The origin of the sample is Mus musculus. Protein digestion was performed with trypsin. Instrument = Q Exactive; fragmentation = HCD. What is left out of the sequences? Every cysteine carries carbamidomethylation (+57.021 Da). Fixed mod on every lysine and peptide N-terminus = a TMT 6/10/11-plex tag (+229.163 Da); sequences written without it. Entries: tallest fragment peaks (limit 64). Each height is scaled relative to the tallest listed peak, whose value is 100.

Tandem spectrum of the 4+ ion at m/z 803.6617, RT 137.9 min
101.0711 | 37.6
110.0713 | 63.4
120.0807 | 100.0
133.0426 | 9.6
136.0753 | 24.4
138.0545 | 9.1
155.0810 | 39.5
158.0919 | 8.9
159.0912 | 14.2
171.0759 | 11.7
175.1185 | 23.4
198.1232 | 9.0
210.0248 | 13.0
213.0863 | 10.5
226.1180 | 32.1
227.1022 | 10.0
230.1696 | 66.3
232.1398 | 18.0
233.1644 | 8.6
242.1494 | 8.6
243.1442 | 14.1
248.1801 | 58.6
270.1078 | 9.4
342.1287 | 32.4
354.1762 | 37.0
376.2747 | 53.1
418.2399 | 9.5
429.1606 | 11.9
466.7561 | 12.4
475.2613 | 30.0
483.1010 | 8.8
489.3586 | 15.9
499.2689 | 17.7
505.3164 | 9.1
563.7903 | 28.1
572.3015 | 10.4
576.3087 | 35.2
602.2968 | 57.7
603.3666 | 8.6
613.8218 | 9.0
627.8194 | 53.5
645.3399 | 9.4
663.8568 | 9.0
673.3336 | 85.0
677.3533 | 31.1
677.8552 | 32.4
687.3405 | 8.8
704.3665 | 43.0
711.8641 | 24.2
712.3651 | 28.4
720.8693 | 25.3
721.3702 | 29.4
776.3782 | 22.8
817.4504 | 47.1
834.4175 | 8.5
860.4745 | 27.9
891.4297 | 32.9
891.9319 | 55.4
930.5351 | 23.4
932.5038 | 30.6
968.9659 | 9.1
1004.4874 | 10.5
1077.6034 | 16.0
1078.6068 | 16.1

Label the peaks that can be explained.
175.1185 = y1; 232.1398 = y2; 418.2399 = y4; 475.2613 = y5; 576.3087 = y6; 704.3665 = y7; 817.4504 = y8; 930.5351 = y9; 1077.6034 = y10; 860.4745 = b6; 499.2689 = b7 2+; 563.7903 = b8 2+; 627.8194 = b9 2+; 677.3533 = b10 2+; 720.8693 = b11 2+; 891.4297 = b14 2+; 158.0919 = y1-NH3; 687.3405 = y7-NH3; 711.8641 = b11-H2O 2+; 155.0810 = internal PG; 213.0863 = internal DP; 226.1180 = internal PGA; 227.1022 = internal PE; 242.1494 = internal IQ; 270.1078 = internal DPG; 342.1287 = internal PED; 354.1762 = internal PGAQ; 429.1606 = internal SPED; 101.0711 = imm. Q; 110.0713 = imm. H; 120.0807 = imm. F; 230.1696 = tag ion; 677.8552 = b10 2+ isotope; 712.3651 = b11-H2O 2+ isotope; 721.3702 = b11 2+ isotope; 891.9319 = b14 2+ isotope; 1078.6068 = y10 isotope

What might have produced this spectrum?
  GLTMLDHEQVSPEDPGAQFLIQTGSVGR 0.99

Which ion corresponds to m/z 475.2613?
The peak at m/z 475.2613 is y5: the last 5 residues (GSVGR), charge 1+.

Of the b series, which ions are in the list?
b6, b7, b8, b9, b10, b11 and b14.